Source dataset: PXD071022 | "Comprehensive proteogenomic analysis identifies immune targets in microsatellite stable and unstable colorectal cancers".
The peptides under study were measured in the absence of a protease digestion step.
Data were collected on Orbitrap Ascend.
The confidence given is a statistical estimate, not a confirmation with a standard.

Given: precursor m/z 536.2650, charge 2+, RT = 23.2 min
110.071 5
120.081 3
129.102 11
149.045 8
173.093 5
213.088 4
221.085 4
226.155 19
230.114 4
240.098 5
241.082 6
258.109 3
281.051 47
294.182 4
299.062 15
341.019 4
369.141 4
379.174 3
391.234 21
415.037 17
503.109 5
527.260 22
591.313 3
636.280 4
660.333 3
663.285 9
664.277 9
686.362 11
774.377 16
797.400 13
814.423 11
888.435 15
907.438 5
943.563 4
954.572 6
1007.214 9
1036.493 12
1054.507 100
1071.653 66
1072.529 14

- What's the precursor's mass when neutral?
  With 1.00728 as the proton mass, (m/z − 1.00728) × 2 = 1070.515 Da.

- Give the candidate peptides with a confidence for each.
  QEQGTHPKF [99%]

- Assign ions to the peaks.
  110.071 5 H immonium
120.081 3 F immonium
129.102 11 ?
149.045 8 ?
173.093 5 ?
213.088 4 ?
221.085 4 ?
226.155 19 ?
230.114 4 a2
240.098 5 b2-H2O
241.082 6 b2-NH3
258.109 3 b2
281.051 47 ?
294.182 4 y2
299.062 15 ?
341.019 4 ?
369.141 4 b3-NH3
379.174 3 ?
391.234 21 y3
415.037 17 ?
503.109 5 ?
527.260 22 prec-H2O++
591.313 3 ?
636.280 4 ?
660.333 3 ?
663.285 9 b6-H2O
664.277 9 ?
686.362 11 y6
774.377 16 ?
797.400 13 y7-NH3
814.423 11 y7
888.435 15 b8-H2O
907.438 5 ?
943.563 4 ?
954.572 6 ?
1007.214 9 ?
1036.493 12 ?
1054.507 100 ?
1071.653 66 ?
1072.529 14 ?

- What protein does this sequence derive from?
  Myosin-9 (MYH9, P35579), residues 548 to 556.